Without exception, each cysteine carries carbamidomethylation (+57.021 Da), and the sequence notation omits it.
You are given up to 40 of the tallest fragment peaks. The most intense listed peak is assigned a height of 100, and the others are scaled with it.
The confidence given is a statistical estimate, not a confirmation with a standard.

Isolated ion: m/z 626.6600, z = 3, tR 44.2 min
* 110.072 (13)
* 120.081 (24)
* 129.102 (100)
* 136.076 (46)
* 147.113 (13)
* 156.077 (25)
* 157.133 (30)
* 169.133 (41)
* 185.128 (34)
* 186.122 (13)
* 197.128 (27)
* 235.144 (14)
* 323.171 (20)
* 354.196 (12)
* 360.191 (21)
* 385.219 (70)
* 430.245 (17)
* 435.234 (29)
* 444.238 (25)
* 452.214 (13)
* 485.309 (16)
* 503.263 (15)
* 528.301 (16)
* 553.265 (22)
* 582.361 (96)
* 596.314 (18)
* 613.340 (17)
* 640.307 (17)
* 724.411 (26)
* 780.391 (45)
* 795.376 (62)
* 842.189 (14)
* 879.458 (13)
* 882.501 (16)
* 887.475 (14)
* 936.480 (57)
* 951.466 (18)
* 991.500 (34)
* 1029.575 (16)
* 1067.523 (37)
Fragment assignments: 156.077 = y1, 795.376 = y6, 991.500 = y8, 385.219 = b3, 596.314 = b5, 724.411 = b6, 887.475 = b7, 444.238 = b7^2, 354.196 = b6-NH3^2, 435.234 = b7-H2O^2, 360.191 = int(YPV), 503.263 = int(PNKY), 640.307 = int(PENWL), 110.072 = Imm-H, 136.076 = Imm-Y
Proposed sequence: RLDPNKYPVPENWLH (strong)
Modified residues: none
Calculated monoisotopic mass: 1876.9584 Da
Error: -0.1 ppm
Protein match: Flap endonuclease 1 (FEN1, P39748)
Position in protein: 262-276
Precursor neutral mass: 1876.958 Da

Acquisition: Source species: Homo sapiens. Tandem mass spectra were obtained by HCD.